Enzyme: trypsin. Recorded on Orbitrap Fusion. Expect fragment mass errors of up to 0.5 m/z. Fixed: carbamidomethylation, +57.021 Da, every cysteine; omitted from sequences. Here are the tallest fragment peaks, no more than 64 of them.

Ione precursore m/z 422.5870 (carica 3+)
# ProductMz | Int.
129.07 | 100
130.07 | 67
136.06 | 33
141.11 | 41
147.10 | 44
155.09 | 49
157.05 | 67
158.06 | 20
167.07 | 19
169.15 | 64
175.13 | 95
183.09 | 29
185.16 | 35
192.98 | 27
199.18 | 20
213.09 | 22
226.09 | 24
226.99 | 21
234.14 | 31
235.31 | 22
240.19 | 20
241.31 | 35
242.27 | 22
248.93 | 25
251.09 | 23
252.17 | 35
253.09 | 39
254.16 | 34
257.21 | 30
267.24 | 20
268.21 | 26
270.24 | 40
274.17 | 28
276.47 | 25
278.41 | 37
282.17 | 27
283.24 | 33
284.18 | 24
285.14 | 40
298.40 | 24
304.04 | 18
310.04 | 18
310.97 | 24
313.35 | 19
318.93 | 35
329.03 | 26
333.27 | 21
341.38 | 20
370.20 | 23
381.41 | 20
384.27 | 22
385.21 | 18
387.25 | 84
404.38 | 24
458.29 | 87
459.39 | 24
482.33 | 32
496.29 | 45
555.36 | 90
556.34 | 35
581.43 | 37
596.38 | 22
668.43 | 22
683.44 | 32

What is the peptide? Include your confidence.
RKPGAGGSPALVR
Chance of being right: 0.99

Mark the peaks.
y1 +R at 175.13; y2 +V at 274.17; y3 +L at 387.25; y4 +A at 458.29; y5 +P at 555.36; b2 +RK at 285.14; y1-18 at 157.05; a1 at 129.07; a2 at 257.21; y4 13C at 459.39; y5 13C at 556.34

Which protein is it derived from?
MAP7 domain-containing protein 1 (Map7d1, A0A8I5ZM56), residues 394 to 406.